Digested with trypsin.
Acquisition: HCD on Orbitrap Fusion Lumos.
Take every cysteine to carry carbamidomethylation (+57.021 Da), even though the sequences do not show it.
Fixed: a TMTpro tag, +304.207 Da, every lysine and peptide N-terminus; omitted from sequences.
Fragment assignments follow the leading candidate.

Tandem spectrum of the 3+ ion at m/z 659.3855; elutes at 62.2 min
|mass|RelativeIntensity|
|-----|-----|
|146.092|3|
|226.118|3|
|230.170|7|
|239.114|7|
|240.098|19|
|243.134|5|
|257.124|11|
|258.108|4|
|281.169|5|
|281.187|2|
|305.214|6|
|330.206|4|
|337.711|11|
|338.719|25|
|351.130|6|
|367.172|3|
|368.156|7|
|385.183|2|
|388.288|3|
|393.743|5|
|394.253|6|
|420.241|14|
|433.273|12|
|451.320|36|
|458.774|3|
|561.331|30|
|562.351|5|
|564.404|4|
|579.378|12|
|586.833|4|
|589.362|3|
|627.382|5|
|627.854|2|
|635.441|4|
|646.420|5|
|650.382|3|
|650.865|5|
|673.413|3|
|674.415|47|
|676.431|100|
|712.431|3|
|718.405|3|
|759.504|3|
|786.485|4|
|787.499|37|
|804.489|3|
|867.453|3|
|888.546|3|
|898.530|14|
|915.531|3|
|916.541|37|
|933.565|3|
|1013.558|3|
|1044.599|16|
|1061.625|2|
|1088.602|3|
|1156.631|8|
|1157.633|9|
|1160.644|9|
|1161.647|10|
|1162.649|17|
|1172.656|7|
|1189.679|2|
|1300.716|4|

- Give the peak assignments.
  y1 +K at 451.320; y2 +Q at 579.378; y3 +P at 676.431; y3++ at 338.719; y4 +Q at 804.489; b1 +Q at 433.273; b2 +Q at 561.331; b3 +L at 674.415; b4 +L at 787.499; b5 +E at 916.541; b6 +Q at 1044.599; b7 +Q at 1172.656; b8 +Q at 1300.716; y2-NH3 at 562.351; y3-NH3++ at 330.206; b5-H2O at 898.530; a3 at 646.420; a4 at 759.504; a5 at 888.546; int(QP) at 226.118; int(EQ-H2O) at 240.098; int(LE) at 243.134; int(QQ) at 257.124; int(EQ) at 258.108; int(QQQ) at 385.183; intact tag at 305.214

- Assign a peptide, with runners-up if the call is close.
  QQLLEQQQPQK [firm]

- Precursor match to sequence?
  The error is -0.1 ppm, given a calculated m/z of 659.3855.